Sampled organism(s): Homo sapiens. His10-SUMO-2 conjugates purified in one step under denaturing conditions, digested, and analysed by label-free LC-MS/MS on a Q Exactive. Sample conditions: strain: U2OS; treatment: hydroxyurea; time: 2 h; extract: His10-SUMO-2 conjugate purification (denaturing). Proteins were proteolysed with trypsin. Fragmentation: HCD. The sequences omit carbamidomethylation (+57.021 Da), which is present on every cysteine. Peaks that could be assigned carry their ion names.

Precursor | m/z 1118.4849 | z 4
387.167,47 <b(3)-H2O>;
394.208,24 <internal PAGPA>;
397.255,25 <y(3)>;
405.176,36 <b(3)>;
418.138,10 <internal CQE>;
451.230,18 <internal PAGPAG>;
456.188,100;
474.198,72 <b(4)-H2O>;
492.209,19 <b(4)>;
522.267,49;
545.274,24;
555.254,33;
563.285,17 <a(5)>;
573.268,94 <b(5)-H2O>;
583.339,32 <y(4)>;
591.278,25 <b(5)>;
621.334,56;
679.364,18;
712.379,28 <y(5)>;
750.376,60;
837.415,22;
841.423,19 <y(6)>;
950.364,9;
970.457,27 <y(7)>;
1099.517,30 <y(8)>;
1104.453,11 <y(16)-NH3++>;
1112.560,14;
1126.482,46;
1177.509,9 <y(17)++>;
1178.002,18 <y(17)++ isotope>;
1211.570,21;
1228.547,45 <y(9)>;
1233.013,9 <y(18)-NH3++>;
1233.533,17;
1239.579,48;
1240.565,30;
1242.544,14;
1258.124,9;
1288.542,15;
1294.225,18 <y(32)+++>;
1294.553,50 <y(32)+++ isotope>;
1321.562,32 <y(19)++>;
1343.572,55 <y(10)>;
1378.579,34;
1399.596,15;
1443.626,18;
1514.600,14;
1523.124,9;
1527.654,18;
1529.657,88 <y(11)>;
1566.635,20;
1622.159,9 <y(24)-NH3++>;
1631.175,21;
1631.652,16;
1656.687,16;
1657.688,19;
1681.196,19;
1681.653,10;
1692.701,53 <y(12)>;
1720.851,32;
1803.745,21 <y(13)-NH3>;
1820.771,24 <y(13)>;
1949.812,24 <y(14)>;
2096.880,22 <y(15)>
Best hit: EFQSVPAGPAGAVESCEICQEQFEQYWDEEEEEWHLK, 0.99
Mods: only the fixed ones
Calculated monoisotopic mass: 4469.9005 Da
Explained intensity: 54%
Source protein: Pre-mRNA cleavage complex 2 protein Pcf11 (PCF11, O94913)
Measured neutral mass: 4469.910 Da
Order not shown by the fragments: E1-Q3, P6-I18, C19-Q20, E21-Q22, H35-K37